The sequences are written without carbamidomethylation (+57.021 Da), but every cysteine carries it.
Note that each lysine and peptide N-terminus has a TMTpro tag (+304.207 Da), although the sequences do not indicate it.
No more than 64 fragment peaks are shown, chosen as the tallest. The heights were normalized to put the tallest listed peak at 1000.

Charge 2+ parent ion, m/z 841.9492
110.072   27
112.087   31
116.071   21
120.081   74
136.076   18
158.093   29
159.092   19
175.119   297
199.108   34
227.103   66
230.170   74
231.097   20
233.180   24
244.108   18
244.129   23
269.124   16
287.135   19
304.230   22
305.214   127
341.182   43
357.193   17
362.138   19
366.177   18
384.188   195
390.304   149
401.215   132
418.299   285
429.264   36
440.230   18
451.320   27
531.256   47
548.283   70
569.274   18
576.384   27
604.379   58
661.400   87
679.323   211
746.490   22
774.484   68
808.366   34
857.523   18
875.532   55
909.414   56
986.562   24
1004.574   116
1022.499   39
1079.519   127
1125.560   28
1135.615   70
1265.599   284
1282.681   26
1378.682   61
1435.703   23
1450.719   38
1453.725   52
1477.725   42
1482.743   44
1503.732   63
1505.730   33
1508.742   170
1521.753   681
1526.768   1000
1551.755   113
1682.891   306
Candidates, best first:
- LWGLTEMFPER, near certain
PTMs: only the fixed ones; Monoisotopic mass: 1681.8823 Da; Bond coverage: 9 of 10; Neutral mass: 1681.884 Da; Residues the ladder does not order: P9-E10
Fragment assignments:
110.072   27 none
112.087   31 immonium R-NH3
116.071   21 none
120.081   74 immonium F
136.076   18 none
158.093   29 y1-NH3
159.092   19 immonium W
175.119   297 y1
199.108   34 int. PE-CO
227.103   66 int. PE
230.170   74 none
231.097   20 int. TE
233.180   24 none
244.108   18 int. WG
244.129   23 none
269.124   16 none
287.135   19 y2-NH3
304.230   22 none
305.214   127 tag ion
341.182   43 none
357.193   17 int. WGL
362.138   19 int. TEM
366.177   18 none
384.188   195 y3-NH3
390.304   149 a1
401.215   132 y3
418.299   285 b1
429.264   36 none
440.230   18 none
451.320   27 none
531.256   47 y4-NH3
548.283   70 y4
569.274   18 none
576.384   27 a2
604.379   58 b2
661.400   87 b3
679.323   211 y5
746.490   22 a4
774.484   68 b4
808.366   34 y6
857.523   18 b5-H2O
875.532   55 b5
909.414   56 y7
986.562   24 b6-H2O
1004.574   116 b6
1022.499   39 y8
1079.519   127 y9
1125.560   28 none
1135.615   70 b7
1265.599   284 y10
1282.681   26 b8
1378.682   61 none
1435.703   23 none
1450.719   38 none
1453.725   52 none
1477.725   42 none
1482.743   44 none
1503.732   63 none
1505.730   33 none
1508.742   170 none
1521.753   681 none
1526.768   1000 none
1551.755   113 none
1682.891   306 prec

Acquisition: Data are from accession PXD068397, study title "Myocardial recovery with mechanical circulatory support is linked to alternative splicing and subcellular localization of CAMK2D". In terms of species, the sample is from Homo sapiens. Proteins were subjected to digestion with trypsin. The instrument was Q Exactive HF-X. Fragment m/z values are singly charged equivalents where a charge could be assigned, and as recorded otherwise.